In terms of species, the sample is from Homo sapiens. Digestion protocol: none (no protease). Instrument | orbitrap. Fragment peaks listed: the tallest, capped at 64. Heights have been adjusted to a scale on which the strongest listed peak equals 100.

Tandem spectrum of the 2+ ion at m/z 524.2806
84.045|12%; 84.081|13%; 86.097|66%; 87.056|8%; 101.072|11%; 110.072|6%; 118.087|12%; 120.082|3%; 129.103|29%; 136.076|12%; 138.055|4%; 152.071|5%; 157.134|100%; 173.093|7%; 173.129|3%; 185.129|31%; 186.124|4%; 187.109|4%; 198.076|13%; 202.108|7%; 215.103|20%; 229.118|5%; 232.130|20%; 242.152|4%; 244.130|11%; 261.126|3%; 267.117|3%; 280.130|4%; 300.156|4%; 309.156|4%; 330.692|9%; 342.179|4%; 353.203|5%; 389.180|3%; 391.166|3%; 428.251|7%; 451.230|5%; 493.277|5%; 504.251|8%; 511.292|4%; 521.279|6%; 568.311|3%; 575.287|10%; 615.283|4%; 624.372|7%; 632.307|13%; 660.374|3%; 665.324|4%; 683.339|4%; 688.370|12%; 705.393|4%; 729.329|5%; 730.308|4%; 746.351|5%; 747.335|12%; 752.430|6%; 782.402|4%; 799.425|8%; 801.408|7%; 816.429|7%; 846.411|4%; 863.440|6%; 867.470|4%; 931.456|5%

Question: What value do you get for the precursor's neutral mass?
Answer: Evaluating 2 × (m/z − 1.00728) gives 1046.547 Da.

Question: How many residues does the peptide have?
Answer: Residues: 9.

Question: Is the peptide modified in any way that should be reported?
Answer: Yes, the peptide is modified: oxidation on M5.

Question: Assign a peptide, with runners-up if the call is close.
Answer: ALDKM[Oxidation]LQNV
Match confidence: firm, 99%

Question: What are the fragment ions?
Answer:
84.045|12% imm(Q-NH3); 84.081|13% imm(K-NH3); 86.097|66% imm(L/I); 87.056|8% imm(N); 101.072|11% imm(Q); 110.072|6% ?; 118.087|12% y1; 120.082|3% ?; 129.103|29% ?; 136.076|12% ?; 138.055|4% ?; 152.071|5% ?; 157.134|100% a2; 173.093|7% ?; 173.129|3% ?; 185.129|31% b2; 186.124|4% ?; 187.109|4% ?; 198.076|13% ?; 202.108|7% ?; 215.103|20% y2-NH3; 229.118|5% LD internal; 232.130|20% y2; 242.152|4% LQ internal; 244.130|11% DK internal; 261.126|3% M[Oxidation]L internal; 267.117|3% ?; 280.130|4% ?; 300.156|4% b3; 309.156|4% ?; 330.692|9% ?; 342.179|4% y3-H2O; 353.203|5% ?; 389.180|3% ?; 391.166|3% DKM[Oxidation] internal; 428.251|7% b4; 451.230|5% ?; 493.277|5% ?; 504.251|8% LDKM[Oxidation] internal; 511.292|4% b5-CH4SO; 521.279|6% ?; 568.311|3% ?; 575.287|10% b5; 615.283|4% ?; 624.372|7% b6-CH4SO; 632.307|13% ?; 660.374|3% a6; 665.324|4% ?; 683.339|4% ?; 688.370|12% b6; 705.393|4% ?; 729.329|5% ?; 730.308|4% ?; 746.351|5% ?; 747.335|12% ?; 752.430|6% b7-CH4SO; 782.402|4% ?; 799.425|8% ?; 801.408|7% ?; 816.429|7% b7; 846.411|4% y7-NH3; 863.440|6% y7; 867.470|4% ?; 931.456|5% ?

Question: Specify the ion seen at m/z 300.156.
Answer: At m/z 300.156: b3, corresponding to the first 3 residues (ALD), charge 1+.

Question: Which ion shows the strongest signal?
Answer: m/z: 157.134 | Ion: a2 | Description: the first 2 residues (AL), charge 1+, minus CO

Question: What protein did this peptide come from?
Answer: Dipeptidyl peptidase 4 (DPP4, P27487), residues 499 to 507.

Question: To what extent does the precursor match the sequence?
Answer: The error is +3.4 ppm relative to the theoretical m/z of 524.2788.